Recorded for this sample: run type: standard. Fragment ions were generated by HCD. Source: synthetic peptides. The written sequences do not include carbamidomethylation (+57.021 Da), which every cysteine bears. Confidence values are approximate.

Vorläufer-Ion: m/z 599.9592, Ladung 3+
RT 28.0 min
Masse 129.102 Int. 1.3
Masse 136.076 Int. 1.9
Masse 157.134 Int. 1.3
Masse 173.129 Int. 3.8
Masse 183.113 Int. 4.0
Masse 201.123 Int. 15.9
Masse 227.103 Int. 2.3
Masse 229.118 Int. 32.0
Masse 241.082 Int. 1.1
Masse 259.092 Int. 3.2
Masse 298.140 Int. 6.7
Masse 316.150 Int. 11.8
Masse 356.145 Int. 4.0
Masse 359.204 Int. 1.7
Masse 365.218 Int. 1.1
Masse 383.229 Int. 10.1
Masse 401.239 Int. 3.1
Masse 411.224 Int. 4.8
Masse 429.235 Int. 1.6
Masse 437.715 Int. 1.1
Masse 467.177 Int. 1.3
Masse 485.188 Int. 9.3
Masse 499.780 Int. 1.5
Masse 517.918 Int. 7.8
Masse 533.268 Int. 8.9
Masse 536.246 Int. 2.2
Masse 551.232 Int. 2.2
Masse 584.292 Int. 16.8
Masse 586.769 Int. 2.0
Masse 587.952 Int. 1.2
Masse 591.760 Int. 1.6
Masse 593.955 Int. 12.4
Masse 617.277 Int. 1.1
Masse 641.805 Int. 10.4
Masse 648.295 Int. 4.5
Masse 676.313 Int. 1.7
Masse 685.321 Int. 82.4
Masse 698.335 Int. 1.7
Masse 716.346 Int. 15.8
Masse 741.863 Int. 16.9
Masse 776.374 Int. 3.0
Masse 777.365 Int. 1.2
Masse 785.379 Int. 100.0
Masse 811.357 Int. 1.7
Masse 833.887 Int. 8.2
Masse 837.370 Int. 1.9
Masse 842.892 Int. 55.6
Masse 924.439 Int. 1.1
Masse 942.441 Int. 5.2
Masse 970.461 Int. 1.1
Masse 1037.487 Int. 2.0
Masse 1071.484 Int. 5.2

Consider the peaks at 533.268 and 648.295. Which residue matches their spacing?
The interval measures 115.027 and matches aspartate (D), residue mass 115.027.

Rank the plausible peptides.
IDSISDSRLYDSSPSR (very high)

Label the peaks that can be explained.
136.076 is Y immonium | 201.123 is a2 | 229.118 is b2 | 298.140 is b3-H2O | 316.150 is b3 | 359.204 is y3 | 401.239 is a4 | 411.224 is b4-H2O | 429.235 is b4 | 437.715 is b8++ | 533.268 is y5 | 584.292 is y10++ | 593.955 is prec-H2O+++ | 641.805 is y11++ | 648.295 is y6 | 676.313 is y12-H2O++ | 685.321 is y12++ | 741.863 is y13++ | 776.374 is y14-H2O++ | 785.379 is y14++ | 811.357 is y7 | 833.887 is y15-H2O++ | 842.892 is y15++ | 924.439 is y8

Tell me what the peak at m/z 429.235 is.
Identity of m/z 429.235: b4 - the first 4 residues (IDSI), charge 1+.

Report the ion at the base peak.
m/z 785.379 = y14++; the last 14 residues (SISDSRLYDSSPSR), charge 2+.

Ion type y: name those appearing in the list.
y3, y5, y6, y7, y8, y10, y11, y12, y13, y14 and y15.